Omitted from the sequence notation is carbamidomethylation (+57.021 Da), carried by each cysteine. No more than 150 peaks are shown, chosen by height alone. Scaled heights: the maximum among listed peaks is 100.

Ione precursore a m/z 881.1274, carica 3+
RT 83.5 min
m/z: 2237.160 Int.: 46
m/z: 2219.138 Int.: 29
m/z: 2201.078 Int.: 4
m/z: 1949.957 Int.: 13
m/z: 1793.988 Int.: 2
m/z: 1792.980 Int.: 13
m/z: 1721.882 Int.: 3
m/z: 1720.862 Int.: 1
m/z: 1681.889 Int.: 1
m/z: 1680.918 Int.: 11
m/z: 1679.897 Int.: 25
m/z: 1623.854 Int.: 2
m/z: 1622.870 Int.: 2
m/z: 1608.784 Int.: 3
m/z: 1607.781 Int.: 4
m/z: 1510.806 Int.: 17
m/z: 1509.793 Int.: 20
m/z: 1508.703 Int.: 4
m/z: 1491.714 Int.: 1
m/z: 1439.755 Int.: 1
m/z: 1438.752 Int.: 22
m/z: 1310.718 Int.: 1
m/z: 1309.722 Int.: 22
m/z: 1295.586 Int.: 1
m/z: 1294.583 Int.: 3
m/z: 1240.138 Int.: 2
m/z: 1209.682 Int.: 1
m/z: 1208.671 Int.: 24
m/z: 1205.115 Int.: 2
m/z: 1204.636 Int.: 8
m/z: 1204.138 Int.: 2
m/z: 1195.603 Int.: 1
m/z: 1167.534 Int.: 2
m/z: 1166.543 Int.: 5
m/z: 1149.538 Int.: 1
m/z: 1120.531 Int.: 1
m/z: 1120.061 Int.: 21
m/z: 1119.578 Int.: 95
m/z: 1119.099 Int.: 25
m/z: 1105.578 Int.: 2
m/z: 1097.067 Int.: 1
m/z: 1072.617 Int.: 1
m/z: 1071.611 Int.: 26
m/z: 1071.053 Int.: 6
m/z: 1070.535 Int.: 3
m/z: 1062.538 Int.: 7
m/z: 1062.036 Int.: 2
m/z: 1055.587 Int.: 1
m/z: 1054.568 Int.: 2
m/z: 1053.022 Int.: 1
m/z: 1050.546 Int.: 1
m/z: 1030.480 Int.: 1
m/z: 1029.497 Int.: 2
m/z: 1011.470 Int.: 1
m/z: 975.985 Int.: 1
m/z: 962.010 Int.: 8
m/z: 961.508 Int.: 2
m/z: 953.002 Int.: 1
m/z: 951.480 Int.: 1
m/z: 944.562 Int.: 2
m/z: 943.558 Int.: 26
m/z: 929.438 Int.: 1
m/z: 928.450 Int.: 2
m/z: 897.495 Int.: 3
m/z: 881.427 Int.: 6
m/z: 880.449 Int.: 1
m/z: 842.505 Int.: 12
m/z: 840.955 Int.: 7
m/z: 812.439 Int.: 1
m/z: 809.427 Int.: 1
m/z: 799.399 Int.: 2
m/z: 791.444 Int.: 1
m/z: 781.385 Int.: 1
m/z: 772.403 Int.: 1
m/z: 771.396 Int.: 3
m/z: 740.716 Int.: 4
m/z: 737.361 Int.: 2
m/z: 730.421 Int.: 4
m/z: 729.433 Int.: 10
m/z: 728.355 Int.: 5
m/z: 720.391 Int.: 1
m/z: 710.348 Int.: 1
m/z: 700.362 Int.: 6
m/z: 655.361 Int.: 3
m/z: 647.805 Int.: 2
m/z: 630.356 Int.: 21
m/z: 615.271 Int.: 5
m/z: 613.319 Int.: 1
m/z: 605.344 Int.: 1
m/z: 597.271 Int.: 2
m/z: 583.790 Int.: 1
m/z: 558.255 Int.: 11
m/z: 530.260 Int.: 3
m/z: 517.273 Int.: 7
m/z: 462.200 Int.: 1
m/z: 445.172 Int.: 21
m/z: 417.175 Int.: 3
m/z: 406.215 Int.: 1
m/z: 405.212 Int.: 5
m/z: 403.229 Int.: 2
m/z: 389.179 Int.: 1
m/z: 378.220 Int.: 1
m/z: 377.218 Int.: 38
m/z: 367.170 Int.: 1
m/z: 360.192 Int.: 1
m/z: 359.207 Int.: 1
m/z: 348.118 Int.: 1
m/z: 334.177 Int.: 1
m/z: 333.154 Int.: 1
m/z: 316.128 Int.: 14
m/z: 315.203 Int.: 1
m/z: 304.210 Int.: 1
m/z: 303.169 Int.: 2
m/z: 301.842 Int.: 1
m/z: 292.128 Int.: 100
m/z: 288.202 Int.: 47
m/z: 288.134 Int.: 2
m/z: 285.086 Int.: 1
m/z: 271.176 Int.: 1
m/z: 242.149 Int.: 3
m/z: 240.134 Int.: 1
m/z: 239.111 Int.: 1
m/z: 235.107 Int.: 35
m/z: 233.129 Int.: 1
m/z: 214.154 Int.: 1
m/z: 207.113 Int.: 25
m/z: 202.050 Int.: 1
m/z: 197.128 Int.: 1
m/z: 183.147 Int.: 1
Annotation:
- 288.202: y2
- 403.229: y3
- 517.273: y4
- 630.356: y5
- 729.433: y6
- 842.505: y7
- 943.558: y8
- 1071.611: y9
- 1208.671: y10
- 1309.722: y11
- 655.361: y11^2
- 1438.752: y12
- 1509.793: y13
- 1622.870: y14
- 1679.897: y15
- 1792.980: y16
- 961.508: y17^2
- 1070.535: y18^2
- 2237.160: y19
- 1119.099: y19^2
- 1204.138: y21^2
- 235.107: b2
- 292.128: b3
- 405.212: b4
- 1120.061: b20^2
- 271.176: y2-NH3
- 613.319: y5-NH3
- 1054.568: y9-NH3
- 953.002: y17-NH3^2
- 1062.036: y18-NH3^2
- 2219.138: y19-H2O
- 1195.603: y21-NH3^2
- 207.113: a2
- 377.218: a4
- 239.111: internal TH
- 242.149: internal AGL
- 288.134: internal PW(+31.99)-CO
- 316.128: internal PW(+31.99)
- 348.118: internal W(+31.99)E
- 367.170: internal THQ
- 445.172: internal PW(+31.99)E
- 558.255: internal LPW(+31.99)E
- 615.271: internal PW(+31.99)ELG
- 728.355: internal PW(+31.99)ELGL
- 378.220: a4 M+1
- 406.215: b4 M+1
- 944.562: y8 M+1
- 1072.617: y9 M+1
- 1209.682: y10 M+1
- 1310.718: y11 M+1
- 1439.755: y12 M+1
- 1510.806: y13 M+1
- 1793.988: y16 M+1
Peptide: YAGLPW(+31.99)ELGLAETHQTLVLNDLR
Estimated probability: 85%
Not ruled out: other, 15%
Monoisotopic mass: 2640.3548 Da
Error: +2.1 ppm
Explained intensity: 72%
Bond coverage: 20 of 22
Source protein: Glutamate synthase [NADH] (SMACR_02431, A0A8S8ZNE8)
Species: Sordaria macrospora
Observed mass: 2640.360 Da
Order not fixed by the main ion series: Y1-A2, L22-R23

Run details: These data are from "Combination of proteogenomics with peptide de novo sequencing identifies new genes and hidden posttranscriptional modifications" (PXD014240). The sample originates from Sordaria macrospora. Sample conditions: strain: R19027 (wild type); genotype: wild type; genome: PRJNA391581; material: mycelium; time: 7 days; medium: BMM liquid medium; method: trypsin digestion, pH 8. The protease here was trypsin.